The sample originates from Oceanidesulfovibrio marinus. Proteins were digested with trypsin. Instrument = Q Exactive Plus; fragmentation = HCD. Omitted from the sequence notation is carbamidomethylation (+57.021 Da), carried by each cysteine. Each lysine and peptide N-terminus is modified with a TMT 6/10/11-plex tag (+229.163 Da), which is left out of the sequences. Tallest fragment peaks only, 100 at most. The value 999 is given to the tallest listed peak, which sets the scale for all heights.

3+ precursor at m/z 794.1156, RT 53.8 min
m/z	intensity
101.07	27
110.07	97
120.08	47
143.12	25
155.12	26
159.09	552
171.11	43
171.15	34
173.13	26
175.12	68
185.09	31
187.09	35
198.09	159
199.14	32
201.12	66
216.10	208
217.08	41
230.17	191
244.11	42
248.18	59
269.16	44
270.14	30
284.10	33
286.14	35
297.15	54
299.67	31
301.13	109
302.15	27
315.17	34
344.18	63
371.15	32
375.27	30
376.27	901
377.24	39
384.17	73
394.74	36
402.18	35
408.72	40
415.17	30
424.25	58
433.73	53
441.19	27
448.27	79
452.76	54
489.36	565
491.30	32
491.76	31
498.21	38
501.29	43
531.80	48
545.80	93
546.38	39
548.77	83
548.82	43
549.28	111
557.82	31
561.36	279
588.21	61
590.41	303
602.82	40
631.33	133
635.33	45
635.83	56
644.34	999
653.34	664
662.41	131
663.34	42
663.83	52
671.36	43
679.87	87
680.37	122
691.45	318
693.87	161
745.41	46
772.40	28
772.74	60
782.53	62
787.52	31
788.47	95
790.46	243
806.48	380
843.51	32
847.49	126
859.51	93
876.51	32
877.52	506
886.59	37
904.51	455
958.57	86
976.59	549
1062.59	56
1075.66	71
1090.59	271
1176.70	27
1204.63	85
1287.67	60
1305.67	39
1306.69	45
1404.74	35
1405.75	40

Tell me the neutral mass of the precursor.
Neutral mass: 2379.325 Da; formula: (m/z − 1.00728) × 3.

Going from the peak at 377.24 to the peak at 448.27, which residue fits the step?
Observed difference: 71.03. Matching residue: alanine (A). Residue mass: 71.04.

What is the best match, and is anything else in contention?
FAITQGGWNTVVADTTLK (firm)

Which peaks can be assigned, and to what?
376.27 -> y1, 489.36 -> y2, 159.09 -> imm W, 976.59 -> y7, 877.52 -> y6, 904.51 -> b7, 806.48 -> y5, 691.45 -> y4, 590.41 -> y3, 561.36 -> b3, 1090.59 -> b8, 790.46 -> b5, 216.10 -> NT internal, 230.17 -> whole tag, 198.09 -> NT-H2O internal, 662.41 -> b4, 847.49 -> b6, 301.13 -> WN internal, 788.47 -> y5-H2O, 859.51 -> y6-H2O, 958.57 -> y7-H2O, 1204.63 -> b9, 448.27 -> b2, 384.17 -> WNT-H2O internal, 1075.66 -> y8, 201.12 -> TV internal, 1287.67 -> b10-H2O, 1062.59 -> a8, 297.15 -> NTV-H2O internal, 120.08 -> imm F, 171.11 -> VA internal, 244.11 -> GW internal, 217.08 -> DT internal, 1405.75 -> b11 isotope, 1305.67 -> b10, 377.24 -> b1, 394.74 -> y5-H2O^2, 286.14 -> VAD internal, 402.18 -> WNT internal, 1404.74 -> b11, 315.17 -> NTV internal, 171.15 -> VV-CO internal, 199.14 -> VV internal, 876.51 -> a7, 415.17 -> GGWN internal, 1176.70 -> y9, 101.07 -> imm Q, 173.13 -> TV-CO internal, 143.12 -> VA-CO internal

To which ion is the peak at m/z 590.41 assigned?
Peak m/z 590.41 -> y3: the last 3 residues (TLK), charge 1+.